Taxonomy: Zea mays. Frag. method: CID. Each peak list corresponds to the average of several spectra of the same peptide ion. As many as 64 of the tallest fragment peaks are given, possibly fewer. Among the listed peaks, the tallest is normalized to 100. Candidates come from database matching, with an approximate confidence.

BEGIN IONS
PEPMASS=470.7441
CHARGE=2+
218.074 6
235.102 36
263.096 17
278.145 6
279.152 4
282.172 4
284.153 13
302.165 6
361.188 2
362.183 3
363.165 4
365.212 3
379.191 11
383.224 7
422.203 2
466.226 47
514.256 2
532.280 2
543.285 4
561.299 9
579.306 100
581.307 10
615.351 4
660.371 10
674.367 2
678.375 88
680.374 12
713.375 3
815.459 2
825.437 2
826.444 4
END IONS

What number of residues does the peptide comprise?
Its length is 8 residues.

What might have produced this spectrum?
DFVLSTMK
P(correct): 99%

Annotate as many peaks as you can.
579.306 -> y5, 678.375 -> y6, 466.226 -> y4, 235.102 -> a2, 263.096 -> b2, 284.153 -> internal LST-H2O, 379.191 -> y3, 660.371 -> y6-H2O, 561.299 -> y5-H2O, 302.165 -> internal LST, 278.145 -> y2, 825.437 -> y7, 361.188 -> y3-H2O

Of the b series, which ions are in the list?
b2.

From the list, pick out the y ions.
y2, y3, y4, y5, y6 and y7.

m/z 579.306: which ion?
That's y5 at m/z 579.306, in other words the last 5 residues (LSTMK), charge 1+.

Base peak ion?
m/z 579.306 corresponds to y5, i.e. the last 5 residues (LSTMK), charge 1+.